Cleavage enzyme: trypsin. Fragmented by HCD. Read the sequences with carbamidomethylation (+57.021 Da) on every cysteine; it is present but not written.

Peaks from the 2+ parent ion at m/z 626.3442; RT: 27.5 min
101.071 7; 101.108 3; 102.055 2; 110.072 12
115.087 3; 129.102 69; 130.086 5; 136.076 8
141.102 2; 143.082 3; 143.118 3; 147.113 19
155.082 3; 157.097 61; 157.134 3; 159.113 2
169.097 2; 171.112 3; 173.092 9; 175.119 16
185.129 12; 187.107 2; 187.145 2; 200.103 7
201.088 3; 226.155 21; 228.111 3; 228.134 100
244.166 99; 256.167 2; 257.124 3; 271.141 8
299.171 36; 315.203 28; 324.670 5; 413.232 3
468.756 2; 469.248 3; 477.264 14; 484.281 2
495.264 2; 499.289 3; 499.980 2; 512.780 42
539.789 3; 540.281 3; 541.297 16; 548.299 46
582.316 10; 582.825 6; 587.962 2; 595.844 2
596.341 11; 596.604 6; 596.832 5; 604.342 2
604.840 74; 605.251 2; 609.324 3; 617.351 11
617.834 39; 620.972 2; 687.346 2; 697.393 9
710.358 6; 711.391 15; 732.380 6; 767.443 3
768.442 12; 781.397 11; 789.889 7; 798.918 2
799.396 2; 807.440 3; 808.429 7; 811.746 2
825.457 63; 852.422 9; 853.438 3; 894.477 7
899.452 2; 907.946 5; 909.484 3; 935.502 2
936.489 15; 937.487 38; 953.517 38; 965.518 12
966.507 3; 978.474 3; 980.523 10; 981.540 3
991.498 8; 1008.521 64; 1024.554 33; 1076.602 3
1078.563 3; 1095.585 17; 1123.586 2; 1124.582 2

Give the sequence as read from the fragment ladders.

The precursor m/z of 626.3442 at charge 2+ translates to a neutral mass of 1250.674 Da.

With water plus a proton (19.018) as the starting point, the y ladder from the C-terminus reads:
y1 147.113: +128.095 = K
y2 244.166: +97.053 = P
y3 315.203: +71.037 = A
y5 541.297: +226.094 = a gap that may be E + P (this step gives no order)
y6 697.393: +156.096 = R
y7 768.442: +71.049 = A
y8 825.457: +57.015 = G
y9 953.517: +128.060 = Q
y10 1024.554: +71.037 = A
y11 1095.585: +71.031 = A
How far from the last y ion to MH+? 156.10 = a gap that may be R, or G + V (this step gives no order)

With a proton (1.007) as the starting point, the b ladder from the N-terminus reads:
b? 157.097: +156.090 = a gap that may be R, or G + V (this step gives no order)
b? 228.134: +71.037 = A
b? 299.171: +71.037 = A
b? 711.391: +412.220 = a stretch of undetermined residues
b? 937.487: +226.096 = a gap that may be E + P (this step gives no order)
b? 1008.521: +71.034 = A
Subtracting water and the last b ion from MH+: 225.15 = a gap that may be K + P (this step gives no order)

From these steps alone: {156.090}AAQGAR{226.096}APK.

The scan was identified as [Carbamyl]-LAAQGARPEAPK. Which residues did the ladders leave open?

156.090: [Carbamyl]-L, 156.090 by calculation
226.096: PE, 226.095 by calculation
Peptide mass: 1250.673 Da (calculated).

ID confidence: 99%
Fragment ions: immonium Q (101.071), immonium K (101.108), immonium E (102.055), AA-CO internal (115.087), a1 (129.102), y1-NH3 (130.086), AP-CO internal (141.102), AA internal (143.082), y1 (147.113), b1 (157.097), AP internal (169.097), EA-CO internal (173.092), AQ internal (200.103), EA internal (201.088), y2-H2O (226.155), b2 (228.134), y2 (244.166), AQG internal (257.124), AAQ internal (271.141), b3 (299.171), y3 (315.203), y8++ (413.232), b9++ (469.248), y9++ (477.264), y10++ (512.780), y11-NH3++ (539.789), y5 (541.297), y11++ (548.299), parent-NH3++ (617.834), y6 (697.393), b7 (711.391), y7 (768.442), y8-H2O (807.440), y8 (825.457), a9 (909.484), y9-H2O (935.502), y9-NH3 (936.489), b9 (937.487), y9 (953.517), a10 (980.523), b10-NH3 (991.498), b10 (1008.521), y10 (1024.554), y11-NH3 (1078.563), y11 (1095.585)